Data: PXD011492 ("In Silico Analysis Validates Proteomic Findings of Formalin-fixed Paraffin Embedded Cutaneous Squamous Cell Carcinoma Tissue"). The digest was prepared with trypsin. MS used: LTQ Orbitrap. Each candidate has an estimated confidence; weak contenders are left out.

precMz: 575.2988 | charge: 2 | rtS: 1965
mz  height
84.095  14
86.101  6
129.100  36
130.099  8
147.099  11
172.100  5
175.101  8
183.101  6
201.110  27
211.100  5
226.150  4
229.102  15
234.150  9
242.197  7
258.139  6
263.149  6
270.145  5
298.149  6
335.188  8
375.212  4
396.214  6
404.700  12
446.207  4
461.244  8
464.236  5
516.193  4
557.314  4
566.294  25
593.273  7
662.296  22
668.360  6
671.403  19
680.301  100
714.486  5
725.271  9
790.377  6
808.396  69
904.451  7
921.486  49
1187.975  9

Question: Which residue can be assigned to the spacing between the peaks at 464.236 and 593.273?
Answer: A residue mass of 129.043, that of glutamate (E), matches the observed gap of 129.037.

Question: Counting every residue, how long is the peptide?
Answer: Peptide length = 10 residues.

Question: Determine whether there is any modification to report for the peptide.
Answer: The answer is no.

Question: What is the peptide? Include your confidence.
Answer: EVLKSEETSK [99%]

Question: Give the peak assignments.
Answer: 129.100 (y1-H2O+), 335.188 (y3+), 404.700 (y7++), 461.244 (y8++), 464.236 (y4+), 557.314 (b5+), 566.294 (prec-H2O++), 593.273 (y5+), 662.296 (y6-H2O+), 668.360 (b6-H2O+), 680.301 (y6+), 790.377 (y7-H2O+), 808.396 (y7+), 904.451 (y8-NH3+), 921.486 (y8+)

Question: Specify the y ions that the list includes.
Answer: y3, y4, y5, y6, y7 and y8.

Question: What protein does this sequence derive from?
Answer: Ubiquitin-conjugating enzyme E2 K (UBE2K, P61086), residues 15 to 24.